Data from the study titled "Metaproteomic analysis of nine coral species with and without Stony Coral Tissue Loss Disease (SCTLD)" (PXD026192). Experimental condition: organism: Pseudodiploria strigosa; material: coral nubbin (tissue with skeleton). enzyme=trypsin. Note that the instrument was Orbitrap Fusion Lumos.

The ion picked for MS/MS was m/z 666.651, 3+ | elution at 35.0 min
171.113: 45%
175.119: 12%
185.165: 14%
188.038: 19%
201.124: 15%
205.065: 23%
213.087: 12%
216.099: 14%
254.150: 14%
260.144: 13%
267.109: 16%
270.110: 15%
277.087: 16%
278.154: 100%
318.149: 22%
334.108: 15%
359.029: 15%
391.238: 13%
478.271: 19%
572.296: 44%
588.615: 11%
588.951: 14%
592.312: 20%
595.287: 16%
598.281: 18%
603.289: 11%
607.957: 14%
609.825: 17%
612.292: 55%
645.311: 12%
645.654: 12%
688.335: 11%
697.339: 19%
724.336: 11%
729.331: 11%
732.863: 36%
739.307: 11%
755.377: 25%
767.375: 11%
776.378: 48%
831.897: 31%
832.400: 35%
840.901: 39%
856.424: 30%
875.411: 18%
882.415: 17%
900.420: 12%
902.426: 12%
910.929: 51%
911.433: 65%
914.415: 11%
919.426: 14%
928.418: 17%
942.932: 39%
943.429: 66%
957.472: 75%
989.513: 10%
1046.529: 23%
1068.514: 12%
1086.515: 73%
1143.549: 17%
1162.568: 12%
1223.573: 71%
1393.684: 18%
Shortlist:
* LGM[+15.9949]ESAGIHETTYNSIMK 50%
* IGM[+15.9949]ESAGIHETTYNSIMK 50%
Mass alone cannot separate the I and L versions.
What each peak is, assuming the first:
b2: 171.11
int SI: 201.12
int GM[+15.9949]: 205.07
int SAG: 216.10
b3-CH4SO: 254.15
y2-H2O: 260.14
int HE: 267.11
int M[+15.9949]E: 277.09
y2: 278.15
b3: 318.15
int GM[+15.9949]E: 334.11
y3: 391.24
y4: 478.27
y5: 592.31
b7-CH4SO: 598.28
y10-H2O 2+: 603.29
y10 2+: 612.29
y12-H2O 2+: 688.34
y12 2+: 697.34
y13 2+: 732.86
y6: 755.38
y14-H2O 2+: 767.38
y14 2+: 776.38
y15-H2O 2+: 831.90
y15-H2O 2+ M+1: 832.40
y15 2+: 840.90
y7: 856.42
y16-CH4SO 2+: 882.42
y17-CH4SO 2+: 910.93
y17-CH4SO 2+ M+1: 911.43
y16 2+: 914.42
y17 2+: 942.93
y17 2+ M+1: 943.43
y8: 957.47
y9-H2O: 1068.51
y9: 1086.52
y10: 1223.57
y12: 1393.68